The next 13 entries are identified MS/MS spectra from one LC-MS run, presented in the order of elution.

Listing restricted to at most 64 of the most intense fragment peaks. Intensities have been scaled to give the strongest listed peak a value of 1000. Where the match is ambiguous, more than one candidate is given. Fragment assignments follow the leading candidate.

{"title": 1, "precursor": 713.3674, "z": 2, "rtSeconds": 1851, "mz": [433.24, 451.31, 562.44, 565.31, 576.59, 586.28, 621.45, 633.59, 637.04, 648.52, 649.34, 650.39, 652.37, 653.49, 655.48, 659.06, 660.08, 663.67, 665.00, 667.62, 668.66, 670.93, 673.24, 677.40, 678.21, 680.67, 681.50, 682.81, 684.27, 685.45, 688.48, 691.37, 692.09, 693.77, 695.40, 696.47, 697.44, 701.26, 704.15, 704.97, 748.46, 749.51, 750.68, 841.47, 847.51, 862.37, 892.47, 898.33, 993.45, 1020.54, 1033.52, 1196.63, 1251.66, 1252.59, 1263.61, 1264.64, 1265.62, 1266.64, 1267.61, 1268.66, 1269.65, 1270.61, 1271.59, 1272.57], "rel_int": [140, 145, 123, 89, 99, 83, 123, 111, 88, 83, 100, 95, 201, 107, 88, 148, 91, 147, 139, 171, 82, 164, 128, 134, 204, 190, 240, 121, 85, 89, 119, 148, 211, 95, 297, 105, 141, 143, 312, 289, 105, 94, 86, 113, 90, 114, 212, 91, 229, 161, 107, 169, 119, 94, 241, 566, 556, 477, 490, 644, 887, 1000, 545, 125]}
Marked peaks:
433.24  b1
678.21  b3
704.15  p-H2O(2+)
748.46  y6
862.37  y7
892.47  b5
993.45  y8
1020.54  b6
1251.66  b8
1252.59  b8 isotope
Peptide candidates: {"[TMTpro]-QMNTLQC[Carbamidomethyl]AR": "90%"}
Mods: a TMTpro tag on the N-terminus and carbamidomethylation on C7
Monoisotopic mass: 1424.7189 Da
Taxon: Homo sapiens

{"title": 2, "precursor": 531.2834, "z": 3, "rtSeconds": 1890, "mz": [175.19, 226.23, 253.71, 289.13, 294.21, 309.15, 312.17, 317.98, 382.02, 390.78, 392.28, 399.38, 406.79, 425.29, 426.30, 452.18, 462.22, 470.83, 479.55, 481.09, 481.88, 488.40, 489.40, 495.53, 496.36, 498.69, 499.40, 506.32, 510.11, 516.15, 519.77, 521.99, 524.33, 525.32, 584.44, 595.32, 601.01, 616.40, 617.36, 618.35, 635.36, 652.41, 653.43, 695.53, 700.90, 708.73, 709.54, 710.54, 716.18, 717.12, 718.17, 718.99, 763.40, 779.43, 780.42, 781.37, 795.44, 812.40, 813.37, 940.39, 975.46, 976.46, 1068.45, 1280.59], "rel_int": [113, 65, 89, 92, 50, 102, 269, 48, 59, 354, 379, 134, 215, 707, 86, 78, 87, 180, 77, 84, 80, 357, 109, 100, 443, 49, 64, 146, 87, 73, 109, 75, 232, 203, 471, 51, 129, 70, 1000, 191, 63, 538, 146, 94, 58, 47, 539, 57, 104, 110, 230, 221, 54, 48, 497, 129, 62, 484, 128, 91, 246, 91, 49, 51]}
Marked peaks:
175.19  y1
294.21  y2-H2O
309.15  b3(2+)
312.17  y2
390.78  b4(2+)
392.28  b1
406.79  y6(2+)
425.29  y3
426.30  y3 isotope
462.22  b5-H2O(2+) or b5-NH3(2+)
470.83  b5(2+)
488.40  y7(2+)
506.32  y4-H2O
524.33  y4
584.44  b7(2+)
601.01  y9(2+)
617.36  b3
618.35  b3 isotope
635.36  y5-NH3
652.41  y5
653.43  y5 isotope
709.54  b9(2+)
763.40  b4-NH3
780.42  b4
781.37  b4 isotope
795.44  y6-NH3
812.40  y6
813.37  y6 isotope
940.39  b5
975.46  y7
976.46  y7 isotope
1068.45  b6
1280.59  b8
Peptide candidates: {"[TMTpro]-SPQYC[Carbamidomethyl]QVIHR": "99%"}
Mods: a TMTpro tag on the N-terminus and carbamidomethylation on C5
Monoisotopic mass: 1590.8261 Da
Taxon: Homo sapiens

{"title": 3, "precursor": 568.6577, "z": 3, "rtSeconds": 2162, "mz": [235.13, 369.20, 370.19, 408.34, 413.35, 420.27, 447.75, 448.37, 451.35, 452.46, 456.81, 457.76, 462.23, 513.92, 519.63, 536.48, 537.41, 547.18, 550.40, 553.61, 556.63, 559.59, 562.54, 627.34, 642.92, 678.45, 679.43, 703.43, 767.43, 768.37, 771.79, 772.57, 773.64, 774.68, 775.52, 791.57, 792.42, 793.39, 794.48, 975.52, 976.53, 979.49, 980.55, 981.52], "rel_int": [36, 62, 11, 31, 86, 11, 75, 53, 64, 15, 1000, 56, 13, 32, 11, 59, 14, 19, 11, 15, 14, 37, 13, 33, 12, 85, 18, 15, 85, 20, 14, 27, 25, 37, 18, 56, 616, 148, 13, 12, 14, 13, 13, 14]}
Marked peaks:
408.34  y4(2+)
447.75  y5-H2O(2+)
451.35  y1
452.46  y1 isotope
456.81  y5(2+)
513.92  b7(2+)
627.34  b9(2+)
678.45  y3
679.43  y3 isotope
792.42  b5
793.39  b5 isotope
Peptide candidates: {"[TMTpro]-DSVADPHNLK[TMTpro]": "98%"}
Mods: a TMTpro tag on the N-terminus and a TMTpro tag on K10
Monoisotopic mass: 1702.9499 Da

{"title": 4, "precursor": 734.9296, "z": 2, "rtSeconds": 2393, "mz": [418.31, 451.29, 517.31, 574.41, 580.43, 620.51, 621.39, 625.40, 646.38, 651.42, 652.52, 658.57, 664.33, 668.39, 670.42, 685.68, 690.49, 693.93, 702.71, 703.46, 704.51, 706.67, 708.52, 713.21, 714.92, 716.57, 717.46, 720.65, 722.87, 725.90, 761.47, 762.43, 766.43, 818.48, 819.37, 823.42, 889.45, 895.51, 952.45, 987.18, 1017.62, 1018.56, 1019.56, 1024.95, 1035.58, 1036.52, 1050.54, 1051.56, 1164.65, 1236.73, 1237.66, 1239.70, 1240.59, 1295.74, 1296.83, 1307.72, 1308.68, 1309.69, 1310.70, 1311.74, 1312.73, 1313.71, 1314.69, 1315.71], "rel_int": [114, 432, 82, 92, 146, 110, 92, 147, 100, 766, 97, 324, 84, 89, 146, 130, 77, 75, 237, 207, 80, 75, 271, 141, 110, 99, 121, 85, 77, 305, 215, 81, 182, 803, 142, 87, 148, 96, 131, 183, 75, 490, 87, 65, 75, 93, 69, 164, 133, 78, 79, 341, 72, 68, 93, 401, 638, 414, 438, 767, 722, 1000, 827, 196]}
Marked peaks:
418.31  b1
451.29  y1
517.31  b2
580.43  y2
646.38  b3
690.49  y3-H2O
708.52  y3
725.90  p-H2O(2+)
761.47  b4
762.43  b4 isotope
823.42  y4
889.45  b5
952.45  y5
1018.56  b6
1019.56  b6 isotope
1051.56  y6
Peptide candidates: {"[TMTpro]-LVEDQEK[TMTpro]": "90%"}
Mods: a TMTpro tag on the N-terminus and a TMTpro tag on K7
Monoisotopic mass: 1467.8430 Da
Taxon: Homo sapiens

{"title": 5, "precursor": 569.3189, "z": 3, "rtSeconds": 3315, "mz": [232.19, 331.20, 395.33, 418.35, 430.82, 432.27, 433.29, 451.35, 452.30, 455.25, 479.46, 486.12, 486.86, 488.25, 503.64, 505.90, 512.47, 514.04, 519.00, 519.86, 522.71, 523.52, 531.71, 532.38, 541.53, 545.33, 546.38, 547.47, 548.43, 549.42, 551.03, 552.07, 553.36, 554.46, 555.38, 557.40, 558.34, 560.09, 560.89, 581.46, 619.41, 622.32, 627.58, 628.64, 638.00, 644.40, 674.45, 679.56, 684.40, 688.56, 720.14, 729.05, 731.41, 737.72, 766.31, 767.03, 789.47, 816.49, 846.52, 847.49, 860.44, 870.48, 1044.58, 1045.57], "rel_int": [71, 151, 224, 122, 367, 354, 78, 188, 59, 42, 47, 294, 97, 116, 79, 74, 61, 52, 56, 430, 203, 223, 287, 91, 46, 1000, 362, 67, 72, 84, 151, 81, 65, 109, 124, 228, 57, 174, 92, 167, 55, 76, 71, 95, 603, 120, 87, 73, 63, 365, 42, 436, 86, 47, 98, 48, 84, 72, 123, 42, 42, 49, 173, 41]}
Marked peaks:
232.19  y2
331.20  y3
395.33  b4(2+)
418.35  b1
430.82  b5(2+)
432.27  y4
433.29  y4 isotope
479.46  b6-H2O(2+)
488.25  b6(2+)
531.71  b7(2+)
545.33  y5
581.46  b8(2+)
638.00  b9(2+)
644.40  y6
674.45  b3
679.56  b10-H2O(2+)
688.56  b10(2+)
729.05  b11-H2O(2+)
731.41  y7
766.31  b12(2+)
789.47  b4
846.52  y8
847.49  y8 isotope
860.44  b5
1044.58  b7-H2O
Peptide candidates: {"[TMTpro]-IQQDADSVITVGR": "99%"}
Mods: a TMTpro tag on the N-terminus
Monoisotopic mass: 1704.9331 Da
Taxon: Homo sapiens

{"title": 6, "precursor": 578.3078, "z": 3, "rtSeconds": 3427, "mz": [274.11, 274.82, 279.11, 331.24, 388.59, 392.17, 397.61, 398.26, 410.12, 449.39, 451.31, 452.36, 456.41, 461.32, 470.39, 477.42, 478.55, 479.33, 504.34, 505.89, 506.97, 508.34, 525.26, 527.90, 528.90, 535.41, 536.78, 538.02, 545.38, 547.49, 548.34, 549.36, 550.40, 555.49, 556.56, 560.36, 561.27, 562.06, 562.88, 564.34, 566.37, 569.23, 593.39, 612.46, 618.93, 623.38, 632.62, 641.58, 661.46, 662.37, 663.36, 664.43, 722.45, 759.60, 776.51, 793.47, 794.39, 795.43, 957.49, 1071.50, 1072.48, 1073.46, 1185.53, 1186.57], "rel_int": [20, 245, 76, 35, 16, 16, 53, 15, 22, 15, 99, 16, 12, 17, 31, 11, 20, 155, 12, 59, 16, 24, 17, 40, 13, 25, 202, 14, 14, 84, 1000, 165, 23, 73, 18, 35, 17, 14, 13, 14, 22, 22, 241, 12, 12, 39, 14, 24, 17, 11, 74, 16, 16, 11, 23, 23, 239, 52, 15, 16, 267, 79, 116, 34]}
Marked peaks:
274.82  y2(2+) or b3(2+)
331.24  y3(2+)
397.61  b5(2+)
451.31  y1
452.36  y1 isotope
479.33  b6(2+)
536.78  b7(2+)
548.34  y2 or b3
593.39  b8(2+) or y7(2+)
663.36  b4
664.43  b4 isotope
776.51  y4
794.39  b5
795.43  b5 isotope
1072.48  b7
1073.46  b7 isotope
1185.53  b8 or y7
Peptide candidates: {"[TMTpro]-GDADMYDLPK[TMTpro]": "99%"}
Mods: a TMTpro tag on the N-terminus and a TMTpro tag on K10
Monoisotopic mass: 1731.8999 Da
Taxon: Homo sapiens

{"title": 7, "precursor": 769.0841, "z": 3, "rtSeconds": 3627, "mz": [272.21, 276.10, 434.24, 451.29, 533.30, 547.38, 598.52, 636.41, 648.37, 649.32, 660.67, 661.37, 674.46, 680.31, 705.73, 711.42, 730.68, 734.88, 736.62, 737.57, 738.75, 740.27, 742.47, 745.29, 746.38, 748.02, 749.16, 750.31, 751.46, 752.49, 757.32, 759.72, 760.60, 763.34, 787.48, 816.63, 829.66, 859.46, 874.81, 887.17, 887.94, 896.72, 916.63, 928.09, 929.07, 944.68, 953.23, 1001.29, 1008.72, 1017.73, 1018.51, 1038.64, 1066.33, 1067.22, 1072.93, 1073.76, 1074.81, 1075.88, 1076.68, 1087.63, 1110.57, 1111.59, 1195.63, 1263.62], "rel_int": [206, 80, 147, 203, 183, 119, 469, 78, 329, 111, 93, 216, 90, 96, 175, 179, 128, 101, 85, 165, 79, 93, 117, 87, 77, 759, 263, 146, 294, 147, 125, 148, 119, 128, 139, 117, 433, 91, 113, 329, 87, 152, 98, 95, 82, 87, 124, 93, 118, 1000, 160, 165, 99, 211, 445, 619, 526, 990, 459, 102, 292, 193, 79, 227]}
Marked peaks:
272.21  y2
533.30  b2
598.52  b5(2+)
648.37  b3
649.32  b3 isotope
674.46  y5
745.29  b4-H2O
787.48  y6
816.63  b9(2+)
829.66  y11(2+)
887.17  y12(2+)
896.72  b10(2+)
916.63  y7
953.23  b11(2+)
1008.72  b12-H2O(2+)
1017.73  b12(2+)
1066.33  b13(2+)
1110.57  y9
1111.59  y9 isotope
1195.63  b5
Peptide candidates: {"[TMTpro]-LDDDK[TMTpro]PPEIC[Carbamidomethyl]LEPR": "99%"}
Mods: a TMTpro tag on the N-terminus, a TMTpro tag on K5 and carbamidomethylation on C10
Monoisotopic mass: 2304.2281 Da
Taxon: Homo sapiens

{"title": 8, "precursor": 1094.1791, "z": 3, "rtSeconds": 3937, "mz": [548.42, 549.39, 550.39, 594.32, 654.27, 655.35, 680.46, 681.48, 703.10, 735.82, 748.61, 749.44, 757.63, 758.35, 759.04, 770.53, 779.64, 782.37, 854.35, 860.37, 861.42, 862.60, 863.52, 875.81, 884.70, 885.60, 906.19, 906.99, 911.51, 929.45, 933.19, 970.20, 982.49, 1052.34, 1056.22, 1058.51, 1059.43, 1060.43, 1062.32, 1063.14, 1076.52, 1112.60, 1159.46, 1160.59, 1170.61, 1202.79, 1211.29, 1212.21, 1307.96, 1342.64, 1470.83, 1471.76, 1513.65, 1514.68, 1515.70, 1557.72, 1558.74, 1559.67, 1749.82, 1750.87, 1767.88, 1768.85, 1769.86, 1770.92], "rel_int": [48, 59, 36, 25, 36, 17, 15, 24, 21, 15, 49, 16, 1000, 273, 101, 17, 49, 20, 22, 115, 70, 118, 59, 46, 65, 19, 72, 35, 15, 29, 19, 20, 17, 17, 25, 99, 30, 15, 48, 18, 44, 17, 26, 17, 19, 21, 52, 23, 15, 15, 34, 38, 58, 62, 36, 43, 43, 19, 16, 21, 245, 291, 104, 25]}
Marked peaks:
757.63  y13(2+)
854.35  b5
860.37  y7
861.42  y7 isotope
862.60  y15(2+)
906.19  y16(2+)
982.49  b6
1056.22  y19(2+)
1058.51  y9
1059.43  y9 isotope
1159.46  y10
1160.59  y10 isotope
1170.61  b8
1211.29  b20(2+)
1342.64  b10
1470.83  b11
1471.76  b11 isotope
1513.65  y13
1514.68  y13 isotope
1557.72  b12
1558.74  b12 isotope
1750.87  b14-NH3
1767.88  b14
1768.85  b14 isotope
Peptide candidates: {"[TMTpro]-YSLADQTSGDQSPLPPC[Carbamidomethyl]TPTPPC[Carbamidomethyl]AEMR": "90%"}
Mods: a TMTpro tag on the N-terminus, carbamidomethylation on C17 and carbamidomethylation on C23
Monoisotopic mass: 3279.5171 Da
Taxon: Homo sapiens

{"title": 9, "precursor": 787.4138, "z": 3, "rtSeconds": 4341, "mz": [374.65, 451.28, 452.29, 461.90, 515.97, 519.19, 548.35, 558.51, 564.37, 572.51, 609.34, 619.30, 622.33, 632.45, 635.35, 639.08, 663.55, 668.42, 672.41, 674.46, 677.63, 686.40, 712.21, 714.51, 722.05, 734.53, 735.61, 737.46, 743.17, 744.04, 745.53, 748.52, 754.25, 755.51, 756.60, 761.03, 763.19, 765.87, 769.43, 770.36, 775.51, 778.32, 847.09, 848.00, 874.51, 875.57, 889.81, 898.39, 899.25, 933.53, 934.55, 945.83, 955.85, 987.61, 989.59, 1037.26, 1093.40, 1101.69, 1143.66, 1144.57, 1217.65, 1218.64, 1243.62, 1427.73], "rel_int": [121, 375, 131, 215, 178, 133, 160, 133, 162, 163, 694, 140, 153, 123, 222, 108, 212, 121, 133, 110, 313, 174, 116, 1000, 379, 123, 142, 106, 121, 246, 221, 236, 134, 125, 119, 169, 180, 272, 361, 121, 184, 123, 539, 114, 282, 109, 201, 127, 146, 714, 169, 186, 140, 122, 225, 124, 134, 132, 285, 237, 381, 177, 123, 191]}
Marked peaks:
572.51  b9(2+)
609.34  y10(2+)
635.35  b4
714.51  y12(2+)
734.53  y6
748.52  b5
769.43  y13-H2O(2+)
778.32  y13(2+)
933.53  b7
934.55  b7 isotope
1037.26  b17(2+)
1143.66  b9
1144.57  b9 isotope
1217.65  y10
1218.64  y10 isotope
1427.73  y12
Peptide candidates: {"[TMTpro]-AMAGLGQPLPQEELDAM[Oxidation]IR": "90%"}
Mods: a TMTpro tag on the N-terminus and oxidation on M17
Monoisotopic mass: 2359.2200 Da
Taxon: Homo sapiens

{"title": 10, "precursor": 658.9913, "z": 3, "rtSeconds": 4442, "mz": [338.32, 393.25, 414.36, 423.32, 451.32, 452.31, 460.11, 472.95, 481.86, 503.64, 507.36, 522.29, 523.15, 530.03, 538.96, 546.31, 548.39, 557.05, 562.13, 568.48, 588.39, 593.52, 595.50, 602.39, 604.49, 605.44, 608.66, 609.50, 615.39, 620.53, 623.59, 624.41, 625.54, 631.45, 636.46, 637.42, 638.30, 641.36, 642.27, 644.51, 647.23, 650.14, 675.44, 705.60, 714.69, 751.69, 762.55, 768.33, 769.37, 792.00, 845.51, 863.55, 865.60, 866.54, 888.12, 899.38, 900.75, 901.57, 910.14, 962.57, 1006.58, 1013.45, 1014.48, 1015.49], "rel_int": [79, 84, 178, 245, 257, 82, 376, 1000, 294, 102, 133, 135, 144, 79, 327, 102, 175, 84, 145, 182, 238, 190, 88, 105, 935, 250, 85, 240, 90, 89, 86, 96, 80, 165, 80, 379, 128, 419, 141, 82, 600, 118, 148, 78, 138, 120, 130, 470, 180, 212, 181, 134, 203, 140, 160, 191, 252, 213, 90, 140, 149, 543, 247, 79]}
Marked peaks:
338.32  b3(2+)
393.25  y3
507.36  y8(2+)
522.29  y4
530.03  b7-H2O(2+)
538.96  b7(2+)
557.05  y9(2+)
604.49  b8(2+)
637.42  y5
638.30  y5 isotope
647.23  a3
675.44  b3
762.55  b4
768.33  y6
769.37  y6 isotope
792.00  b11(2+)
845.51  b5-H2O
863.55  b5
865.60  b12(2+)
899.38  y7
962.57  b6
1013.45  y8
1014.48  y8 isotope
Peptide candidates: {"[TMTpro]-QELSTVNMMDEFAR": "99%"}
Mods: a TMTpro tag on the N-terminus
Monoisotopic mass: 1973.9511 Da
Taxon: Homo sapiens

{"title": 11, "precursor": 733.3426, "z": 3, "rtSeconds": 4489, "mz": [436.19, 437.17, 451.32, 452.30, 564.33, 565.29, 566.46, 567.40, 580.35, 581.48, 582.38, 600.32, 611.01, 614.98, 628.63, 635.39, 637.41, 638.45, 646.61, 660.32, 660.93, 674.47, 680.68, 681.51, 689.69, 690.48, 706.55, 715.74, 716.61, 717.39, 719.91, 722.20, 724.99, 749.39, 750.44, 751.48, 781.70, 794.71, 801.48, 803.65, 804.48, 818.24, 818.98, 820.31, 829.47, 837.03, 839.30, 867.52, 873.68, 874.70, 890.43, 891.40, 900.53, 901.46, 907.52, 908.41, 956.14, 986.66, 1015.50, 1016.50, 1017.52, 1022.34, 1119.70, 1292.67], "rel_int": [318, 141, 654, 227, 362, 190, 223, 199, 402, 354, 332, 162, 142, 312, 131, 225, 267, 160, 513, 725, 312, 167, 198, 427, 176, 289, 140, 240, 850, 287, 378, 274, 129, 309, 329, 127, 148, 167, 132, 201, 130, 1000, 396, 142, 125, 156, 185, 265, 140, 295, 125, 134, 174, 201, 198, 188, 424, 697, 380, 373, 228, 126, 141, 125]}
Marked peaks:
436.19  y3
564.33  y4
635.39  y5
637.41  b8-H2O(2+)
646.61  b8(2+)
749.39  y6
818.24  b12(2+)
820.31  y7
890.43  y8-NH3
900.53  b5
907.52  y8
1015.50  b6
Peptide candidates: {"[TMTpro]-FEGDFDFESANAQFNR": "90%"}
Mods: a TMTpro tag on the N-terminus
Monoisotopic mass: 2197.0037 Da
Taxon: Homo sapiens

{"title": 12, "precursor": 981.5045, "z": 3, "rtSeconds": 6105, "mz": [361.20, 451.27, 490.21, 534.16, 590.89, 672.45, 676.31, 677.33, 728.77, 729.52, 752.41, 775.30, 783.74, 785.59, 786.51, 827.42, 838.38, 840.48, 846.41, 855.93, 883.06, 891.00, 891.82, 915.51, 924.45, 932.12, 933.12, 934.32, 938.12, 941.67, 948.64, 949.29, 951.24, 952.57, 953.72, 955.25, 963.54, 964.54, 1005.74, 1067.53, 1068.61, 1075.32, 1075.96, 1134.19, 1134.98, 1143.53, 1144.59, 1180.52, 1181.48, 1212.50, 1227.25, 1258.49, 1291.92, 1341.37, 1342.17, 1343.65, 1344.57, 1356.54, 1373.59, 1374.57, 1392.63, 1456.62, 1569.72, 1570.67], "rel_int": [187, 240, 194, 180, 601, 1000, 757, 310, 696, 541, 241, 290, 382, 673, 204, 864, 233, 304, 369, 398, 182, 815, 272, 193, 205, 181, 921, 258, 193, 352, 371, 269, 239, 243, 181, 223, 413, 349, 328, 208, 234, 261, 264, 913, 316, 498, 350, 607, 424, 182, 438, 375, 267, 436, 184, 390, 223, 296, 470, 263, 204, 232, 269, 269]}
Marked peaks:
361.20  y3
490.21  y4
534.16  b7(2+)
676.31  y6
677.33  y6 isotope
775.30  y7
846.41  y8
924.45  a6
949.29  b14(2+)
952.57  b6
953.72  b6 isotope
1005.74  b15(2+)
1067.53  b7
1075.96  b17-H2O(2+) or b17-NH3(2+)
1134.19  b18(2+)
1143.53  y11
1144.59  y11 isotope
1180.52  b8
1181.48  b8 isotope
1227.25  b20(2+)
1258.49  y12
1291.92  b21(2+)
1341.37  b22(2+)
1343.65  b9
1344.57  b9 isotope
1356.54  y13-NH3
1373.59  y13
1374.57  y13 isotope
1456.62  b10
1569.72  b11
1570.67  b11 isotope
Peptide candidates: {"[TMTpro]-AVYQDADIYLLDDPLSAVDAEVSR": "99%"}
Mods: a TMTpro tag on the N-terminus
Monoisotopic mass: 2941.4881 Da
Taxon: Homo sapiens

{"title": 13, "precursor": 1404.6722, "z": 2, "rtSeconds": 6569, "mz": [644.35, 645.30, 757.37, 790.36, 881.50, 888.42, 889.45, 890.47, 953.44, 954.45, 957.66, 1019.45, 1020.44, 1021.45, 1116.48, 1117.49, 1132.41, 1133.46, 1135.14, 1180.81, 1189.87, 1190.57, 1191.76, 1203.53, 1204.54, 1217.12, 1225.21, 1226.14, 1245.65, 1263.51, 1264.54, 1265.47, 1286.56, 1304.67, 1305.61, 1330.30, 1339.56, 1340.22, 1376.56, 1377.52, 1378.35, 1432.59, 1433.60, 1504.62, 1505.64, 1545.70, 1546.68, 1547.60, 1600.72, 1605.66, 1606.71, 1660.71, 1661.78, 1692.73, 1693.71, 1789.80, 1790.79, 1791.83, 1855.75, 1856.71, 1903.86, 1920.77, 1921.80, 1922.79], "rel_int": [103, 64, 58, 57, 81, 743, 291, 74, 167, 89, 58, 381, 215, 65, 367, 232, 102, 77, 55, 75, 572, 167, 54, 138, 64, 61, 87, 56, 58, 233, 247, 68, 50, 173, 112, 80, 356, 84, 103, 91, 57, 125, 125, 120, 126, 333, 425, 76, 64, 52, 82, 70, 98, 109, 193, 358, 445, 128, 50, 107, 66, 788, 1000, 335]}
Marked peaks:
644.35  y6 or b3-H2O
790.36  b4
888.42  y8
889.45  y8 isotope
953.44  b5
954.45  b5 isotope
1019.45  y9
1020.44  y9 isotope
1116.48  b6
1117.49  b6 isotope
1203.53  b7
1204.54  b7 isotope
1245.65  y11-H2O
1263.51  y11
1286.56  b8-H2O
1304.67  b8
1305.61  b8 isotope
1376.56  y12
1377.52  y12 isotope
1432.59  b9
1433.60  b9 isotope
1504.62  y13
1505.64  y13 isotope
1545.70  b10
1605.66  y14
1660.71  b11
1692.73  y15
1789.80  b12
1790.79  b12 isotope
1855.75  y16
1903.86  b13-NH3
1920.77  b13
1921.80  b13 isotope
Peptide candidates: {"[TMTpro]-DIEQYYSTQIDEMPM[Oxidation]NVADLI": "99%"}
Mods: a TMTpro tag on the N-terminus and oxidation on M15
Monoisotopic mass: 2807.3206 Da
Taxon: Homo sapiens

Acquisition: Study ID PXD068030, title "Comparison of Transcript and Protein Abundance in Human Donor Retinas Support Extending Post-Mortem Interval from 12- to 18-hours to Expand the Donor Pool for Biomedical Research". The sample material stems from Homo sapiens. The sample: material: retina (macular punch inferior to fovea); mixed in multiplex: post-mortem interval 12 h and 18 h, 7 donors; fraction: high pH fraction 21% acetonitrile. Digestion of the proteins employed trypsin. Tandem mass spectra were obtained on Orbitrap Eclipse by means of CID fragmentation. The fragment scans are low resolution (about ±0.5 m/z).